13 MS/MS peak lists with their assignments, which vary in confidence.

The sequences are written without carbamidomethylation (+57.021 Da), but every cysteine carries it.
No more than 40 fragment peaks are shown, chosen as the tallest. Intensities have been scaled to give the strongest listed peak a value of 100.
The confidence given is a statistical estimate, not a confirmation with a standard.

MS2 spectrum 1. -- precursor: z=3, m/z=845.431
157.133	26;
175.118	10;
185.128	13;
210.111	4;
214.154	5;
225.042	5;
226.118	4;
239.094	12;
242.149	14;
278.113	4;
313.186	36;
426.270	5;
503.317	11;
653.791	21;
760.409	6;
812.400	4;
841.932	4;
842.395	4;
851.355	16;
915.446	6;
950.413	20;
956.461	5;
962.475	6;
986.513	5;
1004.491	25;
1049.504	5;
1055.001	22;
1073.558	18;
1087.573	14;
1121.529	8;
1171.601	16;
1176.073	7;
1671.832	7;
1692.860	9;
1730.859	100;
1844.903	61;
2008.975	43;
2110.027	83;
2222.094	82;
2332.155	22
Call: AIQLTYNPDESSK[+14.0157]PNMIDAATLK
Estimated probability: 25%
Also possible: AIQLTYNPDE[+14.0157]SSKPNMIDAATLK 5%; anything else 70%
The fragments leave the site open.
Marked peaks (first sequence):
mz,ion
1730.859,y16+
2222.094,y20+
1844.903,y17+
313.186,b3+
157.133,a2+
1004.491,y18++
2332.155,y21-H2O+
1055.001,y19++
1073.558,y10+
242.149,IQ internal
185.128,b2+
503.317,y5+
426.270,b4+
214.154,IQ-CO internal
278.113,YN internal

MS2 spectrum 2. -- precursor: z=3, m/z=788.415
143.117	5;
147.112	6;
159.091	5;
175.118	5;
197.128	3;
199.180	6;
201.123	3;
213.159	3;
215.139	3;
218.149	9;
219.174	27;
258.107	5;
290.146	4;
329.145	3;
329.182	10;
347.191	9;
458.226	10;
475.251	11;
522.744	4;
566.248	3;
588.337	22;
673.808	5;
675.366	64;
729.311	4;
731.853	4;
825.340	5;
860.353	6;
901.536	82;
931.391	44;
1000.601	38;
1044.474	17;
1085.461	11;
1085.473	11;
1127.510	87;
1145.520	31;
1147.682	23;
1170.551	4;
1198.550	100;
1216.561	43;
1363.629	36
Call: NNNEK[+14.0157]DMALTAFVLISLQEAK
Estimated probability: 60%
Also possible: NNNE[+14.0157]KDMALTAFVLISLQEAK 15%; NNNEKD[+14.0157]MALTAFVLISLQEAK 10%; anything else 15%
The fragments leave the site open.
Marked peaks (first sequence):
mz,ion
1198.550,b11-H2O+
1127.510,b10-H2O+
901.536,y8+
675.366,y6+
931.391,b8+
1216.561,b11+
1000.601,y9+
1363.629,b12+
1145.520,b10+
588.337,y5+
1044.474,b9+
475.251,y4+
458.226,y4-NH3+
329.182,y3-H2O+
347.191,y3+
218.149,y2+
860.353,b7+
147.112,y1+
673.808,b12-NH3++
258.107,QE internal
731.853,b13++
729.311,b6+
522.744,b9++
197.128,LT-H2O internal
215.139,LT internal
213.159,VL internal
329.145,QEA internal
201.123,y2-NH3+

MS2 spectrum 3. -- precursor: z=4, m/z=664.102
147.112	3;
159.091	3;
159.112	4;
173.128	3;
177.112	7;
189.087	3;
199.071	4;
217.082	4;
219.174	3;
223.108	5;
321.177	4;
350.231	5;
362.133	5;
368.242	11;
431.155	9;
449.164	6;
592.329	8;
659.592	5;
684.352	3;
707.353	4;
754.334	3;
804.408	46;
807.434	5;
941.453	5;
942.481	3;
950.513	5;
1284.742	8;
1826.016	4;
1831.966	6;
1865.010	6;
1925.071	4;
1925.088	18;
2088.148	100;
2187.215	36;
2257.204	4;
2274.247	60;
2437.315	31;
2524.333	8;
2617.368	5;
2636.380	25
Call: no reliable match

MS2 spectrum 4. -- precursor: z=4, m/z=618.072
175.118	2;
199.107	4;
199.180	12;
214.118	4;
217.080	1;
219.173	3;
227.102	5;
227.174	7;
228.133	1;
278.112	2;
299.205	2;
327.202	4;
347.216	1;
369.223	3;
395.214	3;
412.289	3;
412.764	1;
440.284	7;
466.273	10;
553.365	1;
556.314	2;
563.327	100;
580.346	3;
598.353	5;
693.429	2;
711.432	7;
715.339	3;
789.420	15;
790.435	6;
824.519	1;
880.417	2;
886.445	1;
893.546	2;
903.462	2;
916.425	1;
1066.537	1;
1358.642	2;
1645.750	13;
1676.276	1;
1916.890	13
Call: no reliable match

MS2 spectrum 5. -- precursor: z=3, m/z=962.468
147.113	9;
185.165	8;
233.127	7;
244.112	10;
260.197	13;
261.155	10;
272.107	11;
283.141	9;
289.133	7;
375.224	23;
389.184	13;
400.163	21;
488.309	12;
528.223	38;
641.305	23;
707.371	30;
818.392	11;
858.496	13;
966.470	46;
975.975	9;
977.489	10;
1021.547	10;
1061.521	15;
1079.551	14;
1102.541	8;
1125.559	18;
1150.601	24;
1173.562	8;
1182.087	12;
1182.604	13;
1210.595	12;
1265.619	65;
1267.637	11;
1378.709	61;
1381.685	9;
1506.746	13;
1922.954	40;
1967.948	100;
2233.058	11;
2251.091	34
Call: EMAEM[+15.9949]RARMQQQLDEYQELLDIK picked at isotope +1
Estimated probability: 40%
Also possible: EMAEMRARM[+15.9949]QQQLDEYQELLDIK picked at isotope +1 30%; EM[+15.9949]AEMRARMQQQLDEYQELLDIK picked at isotope +1 20%
The fragments leave the site open.
Marked peaks (first sequence):
mz,ion
1265.619,y10+
1378.709,y11+
1150.601,y9+
375.224,y3+
858.496,y7+
260.197,y2+
488.309,y4+
1021.547,y8+
147.113,y1+

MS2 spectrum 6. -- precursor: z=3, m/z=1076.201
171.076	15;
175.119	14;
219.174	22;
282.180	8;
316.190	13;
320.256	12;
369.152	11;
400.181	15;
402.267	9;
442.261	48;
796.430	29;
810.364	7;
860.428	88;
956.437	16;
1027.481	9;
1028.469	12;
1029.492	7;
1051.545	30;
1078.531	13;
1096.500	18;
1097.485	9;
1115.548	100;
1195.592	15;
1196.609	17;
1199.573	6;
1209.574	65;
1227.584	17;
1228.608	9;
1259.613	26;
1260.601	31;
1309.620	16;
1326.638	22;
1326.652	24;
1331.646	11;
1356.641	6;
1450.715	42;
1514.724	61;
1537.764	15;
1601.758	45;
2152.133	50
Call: AN[+0.9840]NNIDALEASIVISVSPSAGSPSAP[+15.9949]GSSMPIR
Estimated probability: 55%
Also possible: AN[+0.9840]NNIDALEASIVISVSPSAGSPSAPGSSM[+15.9949]PIR 10%; ANN[+0.9840]NIDALEASIVISVSPSAGSPSAPGSSM[+15.9949]PIR 10%; ANNN[+0.9840]IDALEASIVISVSPSAGSPSAPGSSM[+15.9949]PIR 10%; anything else 15%
The fragments leave the site open.
Marked peaks (first sequence):
mz,ion
1115.548,y11+
860.428,y8+
1209.574,b12-H2O+
1514.724,y16+
1601.758,y17+
1259.613,y13+
1326.652,b13+
1227.584,b12+
956.437,b9+
1309.620,b13-NH3+
171.076,P[+15.9949]G internal
400.181,PSAGS internal
175.119,y1+
810.364,b8-NH3+

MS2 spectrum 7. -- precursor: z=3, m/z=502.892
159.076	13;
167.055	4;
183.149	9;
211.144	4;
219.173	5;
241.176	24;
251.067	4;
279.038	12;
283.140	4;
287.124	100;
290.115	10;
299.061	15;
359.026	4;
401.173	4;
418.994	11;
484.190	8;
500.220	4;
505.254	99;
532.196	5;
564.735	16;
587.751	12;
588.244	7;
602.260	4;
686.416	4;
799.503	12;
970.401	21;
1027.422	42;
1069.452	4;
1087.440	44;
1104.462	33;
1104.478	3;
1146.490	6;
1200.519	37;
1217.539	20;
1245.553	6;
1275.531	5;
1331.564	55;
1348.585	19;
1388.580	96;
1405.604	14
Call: not identified

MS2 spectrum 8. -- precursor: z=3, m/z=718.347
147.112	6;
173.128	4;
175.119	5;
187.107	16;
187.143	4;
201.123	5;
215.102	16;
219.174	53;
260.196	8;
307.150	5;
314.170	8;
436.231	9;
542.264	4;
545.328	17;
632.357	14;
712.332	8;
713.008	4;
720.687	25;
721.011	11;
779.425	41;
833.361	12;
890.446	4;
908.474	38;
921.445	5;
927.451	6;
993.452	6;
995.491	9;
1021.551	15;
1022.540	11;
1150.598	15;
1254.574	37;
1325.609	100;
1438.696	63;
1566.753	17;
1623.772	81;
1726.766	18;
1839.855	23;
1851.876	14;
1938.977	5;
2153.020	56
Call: DVVLSIVNDLTIAESNCPR + a potassium ion in place of a proton (+37.956 Da) (site open)
Estimated probability: 25%
Also possible: anything else 75%
Marked peaks:
mz,ion
2153.020,p+
1839.855,y16+
1726.766,y15+
215.102,b2+
187.107,a2+
833.361,y7+
712.332,p-H2O+++
314.170,b3+
993.452,b9+
175.119,y1+

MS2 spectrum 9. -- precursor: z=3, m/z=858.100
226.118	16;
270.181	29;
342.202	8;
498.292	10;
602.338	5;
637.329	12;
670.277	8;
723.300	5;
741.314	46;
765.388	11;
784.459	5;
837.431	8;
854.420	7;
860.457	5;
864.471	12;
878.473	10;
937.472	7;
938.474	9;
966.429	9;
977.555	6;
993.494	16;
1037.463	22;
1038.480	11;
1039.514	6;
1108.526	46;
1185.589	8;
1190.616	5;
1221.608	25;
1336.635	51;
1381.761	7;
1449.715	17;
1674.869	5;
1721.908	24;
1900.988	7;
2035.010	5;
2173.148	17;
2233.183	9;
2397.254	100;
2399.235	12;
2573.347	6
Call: EAIK[+14.0157]SLQWMAGGTFTGEALQYTR
Estimated probability: 30%
Also possible: E[+14.0157]AIKSLQWMAGGTFTGEALQYTR 5%; anything else 65%
The fragments leave the site open.
Marked peaks (first sequence):
mz,ion
1185.589,y10+
937.472,y8+
784.459,b7+

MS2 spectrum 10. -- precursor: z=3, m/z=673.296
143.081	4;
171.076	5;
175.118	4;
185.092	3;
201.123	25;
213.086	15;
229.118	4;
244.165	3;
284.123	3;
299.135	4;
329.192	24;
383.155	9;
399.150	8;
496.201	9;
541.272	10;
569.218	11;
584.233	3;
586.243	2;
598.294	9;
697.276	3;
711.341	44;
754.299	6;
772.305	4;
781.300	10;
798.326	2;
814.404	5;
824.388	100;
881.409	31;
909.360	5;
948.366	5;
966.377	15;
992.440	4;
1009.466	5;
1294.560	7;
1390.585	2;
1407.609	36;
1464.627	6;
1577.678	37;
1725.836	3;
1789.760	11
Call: DIPDP[+15.9949]GP[+15.9949]P[+15.9949]GDQGP[+15.9949]P[+15.9949]GPDGPR
Estimated probability: 65%
Also possible: DIP[+15.9949]DP[+15.9949]GPP[+15.9949]GDQGP[+15.9949]P[+15.9949]GPDGPR 5%; anything else 30%
The fragments leave the site open.
Marked peaks (first sequence):
mz,ion
824.388,y8+
711.341,y7+
1577.678,y16+
1407.609,y14+
881.409,y9+
201.123,a2+
329.192,y3+
213.086,PD internal
1789.760,y18+
569.218,P[+15.9949]GP[+15.9949]P[+15.9949]GD internal
541.272,y5+
598.294,y6+
383.155,PDP[+15.9949]G internal
496.201,PDP[+15.9949]GP[+15.9949] internal
399.150,DP[+15.9949]GP[+15.9949] internal
1294.560,y13+
1464.627,y15+
1009.466,y10+
171.076,P[+15.9949]G internal
229.118,b2+
299.135,QGP[+15.9949] internal
992.440,y10-NH3+
175.118,y1+
143.081,P[+15.9949]G-CO internal
185.092,PD-CO internal
284.123,P[+15.9949]GP[+15.9949] internal
584.233,P[+15.9949]P[+15.9949]GDQG internal
1390.585,y14-NH3+

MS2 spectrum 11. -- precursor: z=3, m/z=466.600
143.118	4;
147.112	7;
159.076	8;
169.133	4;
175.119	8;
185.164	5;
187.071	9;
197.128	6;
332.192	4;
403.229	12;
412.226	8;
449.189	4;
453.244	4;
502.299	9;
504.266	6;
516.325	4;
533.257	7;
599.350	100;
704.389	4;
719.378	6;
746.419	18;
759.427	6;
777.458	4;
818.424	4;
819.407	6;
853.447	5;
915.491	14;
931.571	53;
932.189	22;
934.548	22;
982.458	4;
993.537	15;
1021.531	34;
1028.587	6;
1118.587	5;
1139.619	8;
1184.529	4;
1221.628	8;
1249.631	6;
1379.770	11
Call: QLQLAQEAAQK[+14.0157]R
Estimated probability: 40%
Also possible: anything else 60%
Marked peaks:
mz,ion
915.491,y8+
1139.619,y10-NH3+
175.119,y1+
1028.587,y9+
516.325,y4+

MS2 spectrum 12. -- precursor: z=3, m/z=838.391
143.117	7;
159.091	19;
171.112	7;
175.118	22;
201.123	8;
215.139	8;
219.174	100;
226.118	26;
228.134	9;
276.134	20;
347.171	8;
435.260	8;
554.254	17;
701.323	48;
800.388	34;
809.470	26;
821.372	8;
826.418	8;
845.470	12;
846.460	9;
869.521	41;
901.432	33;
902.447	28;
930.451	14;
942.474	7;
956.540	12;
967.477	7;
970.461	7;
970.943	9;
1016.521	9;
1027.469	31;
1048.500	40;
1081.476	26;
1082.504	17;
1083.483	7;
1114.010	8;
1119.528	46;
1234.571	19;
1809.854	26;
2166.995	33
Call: AGFALDEGIANPTDAFTVFYSER with a sodium ion in place of a proton (+21.982 Da) (unlocalised)
Estimated probability: 90%
Marked peaks:
mz,ion
701.323,y5+
1119.528,y9+
1048.500,y8+
800.388,y6+
2166.995,y19+
901.432,y7+
1027.469,y18++
1081.476,b11+
175.118,y1+
276.134,b3+
1234.571,y10+
554.254,y4+
347.171,b4+
201.123,TV internal
143.117,GI-CO internal
171.112,GI internal

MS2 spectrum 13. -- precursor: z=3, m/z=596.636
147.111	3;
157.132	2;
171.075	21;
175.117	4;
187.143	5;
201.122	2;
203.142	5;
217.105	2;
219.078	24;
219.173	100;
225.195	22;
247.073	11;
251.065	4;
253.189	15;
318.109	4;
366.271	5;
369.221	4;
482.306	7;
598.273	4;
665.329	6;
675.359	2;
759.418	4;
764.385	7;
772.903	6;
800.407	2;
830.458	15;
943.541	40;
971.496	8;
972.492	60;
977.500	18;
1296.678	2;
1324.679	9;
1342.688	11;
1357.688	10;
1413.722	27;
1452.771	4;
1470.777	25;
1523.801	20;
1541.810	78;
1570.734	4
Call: no confident match

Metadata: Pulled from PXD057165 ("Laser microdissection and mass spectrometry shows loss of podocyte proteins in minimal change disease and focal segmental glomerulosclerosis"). The sample was prepared from Homo sapiens. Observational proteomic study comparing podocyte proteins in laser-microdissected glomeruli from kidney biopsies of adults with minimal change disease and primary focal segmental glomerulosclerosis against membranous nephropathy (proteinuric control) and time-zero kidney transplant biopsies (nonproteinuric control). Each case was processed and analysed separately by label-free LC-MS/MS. The proteins underwent trypsin digestion. The data come from Q Exactive.